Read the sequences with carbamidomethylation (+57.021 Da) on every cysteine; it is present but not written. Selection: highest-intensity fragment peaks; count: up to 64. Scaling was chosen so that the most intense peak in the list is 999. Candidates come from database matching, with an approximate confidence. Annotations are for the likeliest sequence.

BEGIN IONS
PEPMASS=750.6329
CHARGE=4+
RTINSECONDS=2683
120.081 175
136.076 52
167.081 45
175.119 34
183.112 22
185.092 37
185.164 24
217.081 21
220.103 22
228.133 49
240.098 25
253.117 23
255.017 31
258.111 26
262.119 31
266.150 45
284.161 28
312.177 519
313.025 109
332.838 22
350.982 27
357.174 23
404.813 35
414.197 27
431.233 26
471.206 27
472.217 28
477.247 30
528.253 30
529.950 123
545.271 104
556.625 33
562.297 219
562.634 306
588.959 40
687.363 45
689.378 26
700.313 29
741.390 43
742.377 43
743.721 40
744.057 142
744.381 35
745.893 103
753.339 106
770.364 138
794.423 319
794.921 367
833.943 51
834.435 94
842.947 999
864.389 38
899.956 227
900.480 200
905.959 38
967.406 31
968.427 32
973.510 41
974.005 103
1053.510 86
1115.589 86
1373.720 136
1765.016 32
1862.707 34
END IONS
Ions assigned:
120.081 immonium F
167.081 int PS-H2O
175.119 y1
185.092 int PS
228.133 b2
262.119 int FN
266.150 int VPS-H2O
284.161 int VPS
312.177 y2
357.174 b3
414.197 int QEGV
529.950 y14+++
545.271 int PSVFN
562.297 y15+++
562.634 y15+++ isotope
743.721 y20+++
744.057 y20+++ isotope
745.893 y13++
753.339 b7-NH3
770.364 b7
794.423 y14++
794.921 y14++ isotope
833.943 y15-H2O++
834.435 y15-NH3++
842.947 y15++
899.956 y16++
1053.510 b10
Candidate: LNEQEGVPSVFNPPPSRPLQVNTADHR picked at isotope +1 - probable
Backbone bonds with an ion: 10 of 26; Protein's organism: Homo sapiens; Order not fixed by the main ion series: L1-N2, Q4-V7, P8-V10, P15-D25

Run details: The sample was prepared from Homo sapiens. Digestion: trypsin. Fragmentation | HCD.